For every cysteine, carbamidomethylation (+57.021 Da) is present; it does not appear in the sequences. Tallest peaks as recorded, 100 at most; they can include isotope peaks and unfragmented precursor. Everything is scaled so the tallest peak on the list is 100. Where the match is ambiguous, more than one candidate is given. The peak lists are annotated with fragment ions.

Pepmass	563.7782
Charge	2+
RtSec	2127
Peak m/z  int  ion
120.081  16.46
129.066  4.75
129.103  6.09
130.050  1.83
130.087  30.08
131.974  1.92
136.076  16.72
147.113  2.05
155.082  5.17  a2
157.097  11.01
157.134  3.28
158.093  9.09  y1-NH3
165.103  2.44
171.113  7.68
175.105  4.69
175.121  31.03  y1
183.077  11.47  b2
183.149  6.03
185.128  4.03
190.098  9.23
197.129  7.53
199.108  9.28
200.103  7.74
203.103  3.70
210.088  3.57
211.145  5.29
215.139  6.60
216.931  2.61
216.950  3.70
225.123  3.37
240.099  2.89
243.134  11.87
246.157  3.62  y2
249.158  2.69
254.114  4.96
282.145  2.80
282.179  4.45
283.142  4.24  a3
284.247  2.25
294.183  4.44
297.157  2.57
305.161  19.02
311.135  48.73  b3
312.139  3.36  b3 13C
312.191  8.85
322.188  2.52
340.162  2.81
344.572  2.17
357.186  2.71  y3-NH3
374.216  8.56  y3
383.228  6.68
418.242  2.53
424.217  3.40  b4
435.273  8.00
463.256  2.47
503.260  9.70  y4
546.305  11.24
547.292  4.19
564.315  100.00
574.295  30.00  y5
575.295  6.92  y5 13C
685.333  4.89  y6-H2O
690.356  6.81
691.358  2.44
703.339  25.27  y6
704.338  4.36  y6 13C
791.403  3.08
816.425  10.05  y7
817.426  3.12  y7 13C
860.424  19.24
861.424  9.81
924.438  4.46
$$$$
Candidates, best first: {"[Gln->pyro-Glu]-QAQLEAEQAR": "99%"}
PTMs: cyclisation to pyroglutamate on the N-terminus | Matched intensity: 34% | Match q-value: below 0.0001 | Source protein: Signal recognition particle receptor FtsY (ftsY, B4EX04) | Taxon: Proteus mirabilis | Order taken from the database: Q1-A2

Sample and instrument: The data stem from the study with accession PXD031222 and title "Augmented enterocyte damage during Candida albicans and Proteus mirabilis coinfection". The study covers Candida albicans and Proteus mirabilis HI4320. Conditions of this sample: strain: HI4320; medium: KBM cell culture medium; treatment: none (unconditioned medium); time: 5 h. The peptides come from proteins digested with trypsin. The instrument in this experiment was Q Exactive HF.